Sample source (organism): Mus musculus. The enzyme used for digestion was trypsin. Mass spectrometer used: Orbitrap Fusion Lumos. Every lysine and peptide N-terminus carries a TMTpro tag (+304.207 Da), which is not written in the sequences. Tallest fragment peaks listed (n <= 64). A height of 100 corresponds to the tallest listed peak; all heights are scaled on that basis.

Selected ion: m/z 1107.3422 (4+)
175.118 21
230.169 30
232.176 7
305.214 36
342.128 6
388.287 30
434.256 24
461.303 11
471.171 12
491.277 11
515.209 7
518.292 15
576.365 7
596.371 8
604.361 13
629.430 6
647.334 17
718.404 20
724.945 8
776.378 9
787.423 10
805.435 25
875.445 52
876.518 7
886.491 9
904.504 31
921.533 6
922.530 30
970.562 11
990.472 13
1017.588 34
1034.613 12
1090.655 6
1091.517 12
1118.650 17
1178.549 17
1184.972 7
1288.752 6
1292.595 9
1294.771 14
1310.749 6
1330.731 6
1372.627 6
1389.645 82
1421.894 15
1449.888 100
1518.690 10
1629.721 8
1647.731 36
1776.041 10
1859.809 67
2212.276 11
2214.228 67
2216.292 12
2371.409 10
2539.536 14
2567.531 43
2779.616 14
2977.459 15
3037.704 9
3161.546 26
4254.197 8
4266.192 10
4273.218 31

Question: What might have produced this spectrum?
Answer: EGLNSVIKPTQYKPVPDEEPNSTDVEETLER [near certain]

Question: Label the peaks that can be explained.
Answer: 175.118 is y1, 305.214 is tag ion, 342.128 is int. PDE, 434.256 is b1, 471.171 is int. PDEE, 491.277 is b2, 515.209 is int. PNSTD, 518.292 is y4, 576.365 is a3, 596.371 is int. YK, 604.361 is b3, 629.430 is int. KPV, 647.334 is y5, 718.404 is b4, 776.378 is y6, 787.423 is b5-H2O, 805.435 is b5, 875.445 is y7, 886.491 is b6-H2O, 904.504 is b6, 922.530 is int. PTQYK, 990.472 is y8, 1017.588 is b7, 1091.517 is y9, 1178.549 is y10, 1292.595 is y11, 1372.627 is y12-NH3, 1389.645 is y12, 1421.894 is a8, 1449.888 is b8, 1518.690 is y13, 1629.721 is y14-H2O, 1647.731 is y14, 1776.041 is b11, 1859.809 is y16, 2371.409 is b13, 2539.536 is a15, 2567.531 is b15, 2779.616 is b17, 2977.459 is y23, 3037.704 is b19